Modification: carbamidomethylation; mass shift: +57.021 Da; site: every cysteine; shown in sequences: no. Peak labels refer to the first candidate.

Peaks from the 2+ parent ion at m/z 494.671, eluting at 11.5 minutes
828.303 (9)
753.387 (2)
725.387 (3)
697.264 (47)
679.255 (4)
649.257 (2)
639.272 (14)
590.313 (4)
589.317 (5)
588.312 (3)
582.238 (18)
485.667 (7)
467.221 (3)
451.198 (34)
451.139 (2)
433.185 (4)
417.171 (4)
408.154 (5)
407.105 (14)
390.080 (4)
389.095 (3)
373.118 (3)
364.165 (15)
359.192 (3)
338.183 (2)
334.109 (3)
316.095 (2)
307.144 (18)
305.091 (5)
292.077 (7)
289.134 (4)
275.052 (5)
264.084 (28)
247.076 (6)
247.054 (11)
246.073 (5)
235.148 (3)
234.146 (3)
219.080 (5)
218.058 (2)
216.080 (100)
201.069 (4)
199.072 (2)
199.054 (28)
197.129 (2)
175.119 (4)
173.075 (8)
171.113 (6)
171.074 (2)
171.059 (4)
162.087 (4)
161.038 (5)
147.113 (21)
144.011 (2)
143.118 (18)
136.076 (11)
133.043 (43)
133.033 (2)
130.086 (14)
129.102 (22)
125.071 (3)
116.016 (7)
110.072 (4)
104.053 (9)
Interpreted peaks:
ion	m/z
y1	147.11
y2	307.14
y3	364.17
y4	451.20
y5	582.24
y6	697.26
y7	828.30
b2	292.08
b3	407.11
y1-18	129.10
y1-17	130.09
y2-18	289.13
y4-18	433.19
y6-18	679.26
b3-18	389.10
a1	133.04
a2	264.08
precursor-18^2	485.67
internal MS-18	201.07
internal GC	218.06
internal MS	219.08
internal MD	247.08
internal SGC	305.09
internal DMS-18	316.10
internal DMS	334.11
immonium M	104.05
Likeliest peptide: CMDMSGCK (almost certain)
Modified residues: only the fixed ones | Chemical formula: C35H61N11O14S4 | Theoretical neutral mass: 987.3282 Da | Cleavages seen: 7 of 7 | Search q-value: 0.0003

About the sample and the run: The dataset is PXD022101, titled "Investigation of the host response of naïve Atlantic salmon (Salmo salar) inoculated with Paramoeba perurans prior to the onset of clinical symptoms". The sample is from Salmo salar. Experimental condition: material: blood serum. The digest was prepared with trypsin. Instrument: Q Exactive, HCD.